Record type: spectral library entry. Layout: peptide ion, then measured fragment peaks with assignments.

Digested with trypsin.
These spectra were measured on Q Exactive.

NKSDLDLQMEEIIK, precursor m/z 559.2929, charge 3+
1118.519; 0.77
1005.423; 0.48
876.391; 0.92
873.437; 0.31 y7-NH3
762.405; 0.52 y6
761.362; 0.26
673.317; 1.00 b6
632.320; 0.30
631.361; 0.17
569.259; 0.10
552.235; 0.27
551.745; 0.25
531.224; 0.25
530.733; 0.88
521.727; 0.20
503.218; 0.19 int(MEEI)
502.325; 0.14 y4
501.167; 0.16
500.181; 0.12
482.698; 0.13
469.258; 0.15
445.206; 0.26 b4
440.174; 0.10
431.179; 0.14 int(SDLD)
408.140; 0.15
393.249; 0.19
390.135; 0.59 int(MEE)
373.282; 0.12 y3
372.176; 0.18 int(EEI)
372.124; 0.20 int(MEE-H2O)
365.220; 0.12
330.170; 0.22
305.162; 0.19
261.092; 0.32
260.198; 0.43 y2
259.093; 0.34
250.120; 0.11
245.078; 0.22
243.141; 0.33
241.101; 0.17
233.095; 0.16
229.118; 0.15
226.119; 0.34 b2-NH3
215.140; 0.76
209.093; 0.23
204.135; 0.10
201.124; 0.46
199.181; 0.13
198.125; 0.11
187.145; 0.80 y3++
180.102; 0.11
175.120; 0.51
167.082; 0.16
147.113; 0.70 y1
143.119; 0.13
136.076; 0.56
131.118; 0.10
130.087; 0.47 y1-NH3
129.103; 0.99 y1-H2O
120.081; 0.60
110.072; 0.31
104.054; 0.23 M immonium
102.056; 0.32 E immonium
101.070; 0.37 Q immonium
Certainty: 99%